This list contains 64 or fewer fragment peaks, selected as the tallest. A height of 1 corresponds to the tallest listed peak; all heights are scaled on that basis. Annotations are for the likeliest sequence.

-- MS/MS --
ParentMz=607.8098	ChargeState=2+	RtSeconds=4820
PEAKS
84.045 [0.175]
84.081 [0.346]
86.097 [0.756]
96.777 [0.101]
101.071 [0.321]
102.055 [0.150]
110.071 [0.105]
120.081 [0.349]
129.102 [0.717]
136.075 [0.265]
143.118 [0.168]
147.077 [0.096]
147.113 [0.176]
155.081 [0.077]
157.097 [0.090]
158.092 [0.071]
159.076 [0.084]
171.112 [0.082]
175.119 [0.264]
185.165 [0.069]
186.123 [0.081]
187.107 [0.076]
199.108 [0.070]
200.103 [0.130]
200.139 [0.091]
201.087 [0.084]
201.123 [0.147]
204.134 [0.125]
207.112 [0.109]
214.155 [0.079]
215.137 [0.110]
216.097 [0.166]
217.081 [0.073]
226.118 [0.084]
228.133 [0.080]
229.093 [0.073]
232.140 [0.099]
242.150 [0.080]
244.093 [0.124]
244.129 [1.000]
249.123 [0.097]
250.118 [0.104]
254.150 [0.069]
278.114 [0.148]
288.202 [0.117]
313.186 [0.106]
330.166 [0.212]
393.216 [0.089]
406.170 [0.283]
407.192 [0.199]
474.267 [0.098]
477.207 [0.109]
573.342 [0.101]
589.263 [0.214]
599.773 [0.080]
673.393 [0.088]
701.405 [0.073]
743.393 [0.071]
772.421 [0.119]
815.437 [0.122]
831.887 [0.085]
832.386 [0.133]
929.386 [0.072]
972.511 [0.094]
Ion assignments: y1 (175.119), y2 (288.202), y4 (474.267), y5 (573.342), y7 (815.437), b2 (201.087), y1-NH3 (158.092), a1 (102.055), a3 (244.129), immonium E-H2O (84.045), immonium L/I (86.097), immonium Q (101.071)
Putative peptide: EAAQNQVN[+0.9840]ALR (fairly high)
PTMs: deamidation on N8; Precursor neutral mass: 1213.605 Da

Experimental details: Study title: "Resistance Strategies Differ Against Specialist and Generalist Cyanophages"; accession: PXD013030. Sample conditions: organism: Synechococcus; treatment: cyanophage infection. The digest was prepared with trypsin. Recorded with HCD fragmentation (instrument: Q Exactive).